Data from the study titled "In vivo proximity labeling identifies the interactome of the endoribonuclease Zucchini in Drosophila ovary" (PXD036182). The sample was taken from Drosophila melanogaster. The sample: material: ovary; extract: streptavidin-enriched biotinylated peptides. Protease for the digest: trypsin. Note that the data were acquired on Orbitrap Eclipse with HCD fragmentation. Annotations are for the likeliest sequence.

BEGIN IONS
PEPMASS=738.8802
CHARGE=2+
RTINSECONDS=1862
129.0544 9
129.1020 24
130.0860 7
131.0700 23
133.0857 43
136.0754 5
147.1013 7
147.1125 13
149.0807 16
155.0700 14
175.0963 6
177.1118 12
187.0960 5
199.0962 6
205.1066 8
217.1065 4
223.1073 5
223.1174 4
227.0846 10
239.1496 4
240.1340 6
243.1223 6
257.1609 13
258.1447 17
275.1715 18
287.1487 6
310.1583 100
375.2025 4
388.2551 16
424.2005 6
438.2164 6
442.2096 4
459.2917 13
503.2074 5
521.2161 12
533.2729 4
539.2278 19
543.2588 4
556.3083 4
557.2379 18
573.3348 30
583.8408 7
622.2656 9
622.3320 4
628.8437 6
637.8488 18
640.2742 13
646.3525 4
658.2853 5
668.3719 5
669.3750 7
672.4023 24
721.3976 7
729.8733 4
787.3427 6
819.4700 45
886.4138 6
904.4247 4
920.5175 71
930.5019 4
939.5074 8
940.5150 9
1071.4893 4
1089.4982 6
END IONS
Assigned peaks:
- y1 +K, 147.1125
- y2 +Q, 275.1715
- y3 +L, 388.2551
- y4 +A, 459.2917
- y5 +N, 573.3348
- y6 +V, 672.4023
- y7 +F, 819.4700
- y8 +T, 920.5175
- y9++ +K[Biotin], 637.8488
- b3 +DSK[Biotin], 557.2379
- b4 +T, 658.2853
- b6 +FV, 904.4247
- b8 +NA, 1089.4982
- y1-H2O, 129.1020
- y1-NH3, 130.0860
- y2-H2O, 257.1609
- y2-NH3, 258.1447
- y5-NH3, 556.3083
- y9-H2O++, 628.8437
- b3-H2O, 539.2278
- b4-H2O, 640.2742
- b5-H2O, 787.3427
- b6-H2O, 886.4138
- b8-H2O, 1071.4893
- precursor-H2O++, 729.8733
- internal SK[Biotin]-H2O, 424.2005
- internal SK[Biotin], 442.2096
- internal SK[Biotin]T, 543.2588
Match: DSK[Biotin]TFVNALQK
Assignment confidence: 90%
Competing matches: n/a
Modified residues: biotinylation on K3 | Chemical formula: C65H105N17O20S | Calculated monoisotopic mass: 1475.7442 Da | Share of listed intensity explained: 51% | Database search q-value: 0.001 | Source protein: Eukaryotic translation initiation factor 3 subunit E (eIF3e, O77410) | Protein positions: 107-117 | Measured neutral mass: 1475.746 Da | Order taken from the database: D1-S2